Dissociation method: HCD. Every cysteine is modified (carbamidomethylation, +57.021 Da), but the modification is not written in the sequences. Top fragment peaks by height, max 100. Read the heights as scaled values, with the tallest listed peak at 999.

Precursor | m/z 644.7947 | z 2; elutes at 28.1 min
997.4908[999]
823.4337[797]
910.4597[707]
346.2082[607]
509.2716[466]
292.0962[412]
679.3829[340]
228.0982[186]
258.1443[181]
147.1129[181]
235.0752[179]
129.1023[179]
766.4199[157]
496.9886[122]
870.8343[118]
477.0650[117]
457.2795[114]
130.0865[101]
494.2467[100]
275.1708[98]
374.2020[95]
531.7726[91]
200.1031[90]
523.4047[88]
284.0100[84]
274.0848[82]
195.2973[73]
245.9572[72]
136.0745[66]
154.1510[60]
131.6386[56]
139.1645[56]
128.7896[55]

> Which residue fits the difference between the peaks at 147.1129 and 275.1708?
The gap is 128.0579, which matches glutamine (Q), residue mass 128.0586.

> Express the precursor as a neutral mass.
With 1.00728 as the proton mass, (m/z − 1.00728) × 2 = 1287.575 Da.

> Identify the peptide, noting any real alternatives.
1. SGM[+15.9949]SSGSGLYAQK: 0.99

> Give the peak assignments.
- 997.4908: y10
- 823.4337: y8
- 910.4597: y9
- 346.2082: y3
- 509.2716: y4
- 292.0962: b3
- 679.3829: y6
- 228.0982: b3-CH4SO
- 258.1443: y2-NH3
- 147.1129: y1
- 235.0752: int. M[+15.9949]S
- 129.1023: y1-H2O
- 766.4199: y7
- 130.0865: y1-NH3
- 275.1708: y2
- 200.1031: int. AQ
- 274.0848: b3-H2O
- 136.0745: imm. Y

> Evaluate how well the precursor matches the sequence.
Since the calculated m/z is 644.7955, the error works out to -1.3 ppm.

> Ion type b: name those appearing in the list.
b3.

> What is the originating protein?
Serpin B13 (SERPINB13, Q9UIV8), residues 317 to 329.